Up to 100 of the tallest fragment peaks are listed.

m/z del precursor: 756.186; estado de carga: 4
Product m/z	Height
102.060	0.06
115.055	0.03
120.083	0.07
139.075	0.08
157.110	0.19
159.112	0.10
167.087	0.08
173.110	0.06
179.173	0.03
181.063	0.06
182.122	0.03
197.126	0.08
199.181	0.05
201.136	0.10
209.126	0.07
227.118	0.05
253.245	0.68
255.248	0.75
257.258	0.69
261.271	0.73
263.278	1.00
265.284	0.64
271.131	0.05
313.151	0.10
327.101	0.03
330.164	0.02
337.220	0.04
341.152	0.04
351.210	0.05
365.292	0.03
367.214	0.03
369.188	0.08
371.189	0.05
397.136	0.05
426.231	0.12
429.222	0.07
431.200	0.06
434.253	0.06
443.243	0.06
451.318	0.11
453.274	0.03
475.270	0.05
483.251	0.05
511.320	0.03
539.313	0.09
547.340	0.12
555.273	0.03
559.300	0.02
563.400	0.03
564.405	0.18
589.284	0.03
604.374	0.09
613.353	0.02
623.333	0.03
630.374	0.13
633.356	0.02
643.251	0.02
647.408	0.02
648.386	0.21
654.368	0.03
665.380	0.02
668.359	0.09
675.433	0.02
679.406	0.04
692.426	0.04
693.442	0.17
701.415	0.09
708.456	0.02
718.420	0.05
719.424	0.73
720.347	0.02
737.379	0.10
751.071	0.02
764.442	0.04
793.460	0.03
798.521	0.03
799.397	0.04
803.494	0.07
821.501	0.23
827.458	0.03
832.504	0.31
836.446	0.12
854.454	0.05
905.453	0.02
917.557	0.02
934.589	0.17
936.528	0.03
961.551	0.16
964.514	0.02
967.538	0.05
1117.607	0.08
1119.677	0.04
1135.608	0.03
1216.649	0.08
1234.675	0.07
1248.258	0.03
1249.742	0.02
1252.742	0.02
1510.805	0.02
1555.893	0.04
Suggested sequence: (+304.21)-EITAIESSVPSQLLESVLQELK(+304.21), 99%
Mods: a TMTpro tag on the N-terminus and a TMTpro tag on K22
Calculated mass: 3020.7142 Da
Bond coverage: 14 of 21
From protein: Nuclear pore complex protein Nup155 (Nup155, A0A8C2N6I4)
Observed mass: 3020.715 Da
What each peak is: 313.151 int PSQ; 330.164 int IES; 371.189 int LQE; 426.231 int PSQL; 434.253 b1; 451.318 y1; 539.313 int PSQLL; 547.340 b2; 564.405 y2; 630.374 b3-H2O; 648.386 b3; 668.359 int PSQLLE; 675.433 y3-H2O; 693.442 y3; 701.415 b4-H2O; 719.424 b4; 803.494 y4-H2O; 821.501 y4; 832.504 b5; 917.557 y5-NH3; 934.589 y5; 961.551 b6; 1117.607 b8-H2O; 1135.608 b8; 1234.675 b9; 1249.742 y8

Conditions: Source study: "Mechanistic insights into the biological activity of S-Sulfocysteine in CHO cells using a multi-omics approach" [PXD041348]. Sample: Cricetulus griseus. Sample details: run type: fraction series; strain: CHO-K1 GS; material: cells; extract: tryptic peptides, high pH reversed-phase fraction; fraction: fraction 3. The proteins underwent trypsin digestion. Recorded on timsTOF Pro.